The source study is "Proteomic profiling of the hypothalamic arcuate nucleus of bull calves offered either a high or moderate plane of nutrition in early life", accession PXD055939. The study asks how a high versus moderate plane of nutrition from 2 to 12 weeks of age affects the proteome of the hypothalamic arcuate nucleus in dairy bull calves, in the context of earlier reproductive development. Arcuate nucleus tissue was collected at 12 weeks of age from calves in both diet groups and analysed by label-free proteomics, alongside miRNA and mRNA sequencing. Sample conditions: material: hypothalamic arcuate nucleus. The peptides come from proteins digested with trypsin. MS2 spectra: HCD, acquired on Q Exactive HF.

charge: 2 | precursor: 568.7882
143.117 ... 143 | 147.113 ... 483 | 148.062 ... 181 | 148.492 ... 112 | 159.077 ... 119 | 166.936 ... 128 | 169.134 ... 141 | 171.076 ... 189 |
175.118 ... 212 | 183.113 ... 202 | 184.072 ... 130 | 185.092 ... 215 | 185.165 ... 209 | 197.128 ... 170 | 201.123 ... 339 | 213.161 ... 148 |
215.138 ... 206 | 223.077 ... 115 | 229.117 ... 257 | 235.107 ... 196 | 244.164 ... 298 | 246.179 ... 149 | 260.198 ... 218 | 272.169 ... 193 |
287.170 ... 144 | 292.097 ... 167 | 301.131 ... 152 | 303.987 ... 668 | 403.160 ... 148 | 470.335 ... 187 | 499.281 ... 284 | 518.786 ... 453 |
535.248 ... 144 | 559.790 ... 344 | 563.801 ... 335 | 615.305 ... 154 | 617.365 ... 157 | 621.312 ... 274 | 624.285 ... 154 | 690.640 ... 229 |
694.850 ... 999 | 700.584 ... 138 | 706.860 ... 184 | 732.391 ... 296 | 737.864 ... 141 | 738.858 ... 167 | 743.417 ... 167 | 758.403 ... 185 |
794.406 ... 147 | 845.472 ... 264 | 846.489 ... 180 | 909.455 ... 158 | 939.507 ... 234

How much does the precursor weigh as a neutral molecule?
1135.562 Da, i.e. (m/z − 1.00728) × 2.

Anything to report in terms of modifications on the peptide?
Yep: oxidation on M3 and oxidation on M6.

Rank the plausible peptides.
GSM[+15.9949]IDM[+15.9949]PLLK
Est. probability: 99%
Alternatives: none in contention

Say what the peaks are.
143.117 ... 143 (?) | 147.113 ... 483 (y(1)) | 148.062 ... 181 (?) | 148.492 ... 112 (?) | 159.077 ... 119 (?) | 166.936 ... 128 (?) | 169.134 ... 141 (?) | 171.076 ... 189 (?) |
175.118 ... 212 (?) | 183.113 ... 202 (?) | 184.072 ... 130 (?) | 185.092 ... 215 (?) | 185.165 ... 209 (?) | 197.128 ... 170 (?) | 201.123 ... 339 (?) | 213.161 ... 148 (?) |
215.138 ... 206 (?) | 223.077 ... 115 (?) | 229.117 ... 257 (?) | 235.107 ... 196 (?) | 244.164 ... 298 (?) | 246.179 ... 149 (?) | 260.198 ... 218 (y(2)) | 272.169 ... 193 (?) |
287.170 ... 144 (?) | 292.097 ... 167 (b(3)) | 301.131 ... 152 (?) | 303.987 ... 668 (?) | 403.160 ... 148 (?) | 470.335 ... 187 (y(4)) | 499.281 ... 284 (?) | 518.786 ... 453 (?) |
535.248 ... 144 (?) | 559.790 ... 344 (parent-H2O^2+) | 563.801 ... 335 (?) | 615.305 ... 154 (?) | 617.365 ... 157 (y(5)) | 621.312 ... 274 (?) | 624.285 ... 154 (?) | 690.640 ... 229 (?) |
694.850 ... 999 (?) | 700.584 ... 138 (?) | 706.860 ... 184 (?) | 732.391 ... 296 (y(6)) | 737.864 ... 141 (?) | 738.858 ... 167 (?) | 743.417 ... 167 (?) | 758.403 ... 185 (?) |
794.406 ... 147 (?) | 845.472 ... 264 (y(7)) | 846.489 ... 180 (?) | 909.455 ... 158 (?) | 939.507 ... 234 (?)

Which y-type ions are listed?
y1, y2, y4, y5, y6 and y7.

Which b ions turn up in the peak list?
b3.

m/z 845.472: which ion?
You are looking at y(7) at m/z 845.472, which corresponds to the last 7 residues (IDMPLLK), charge 1+.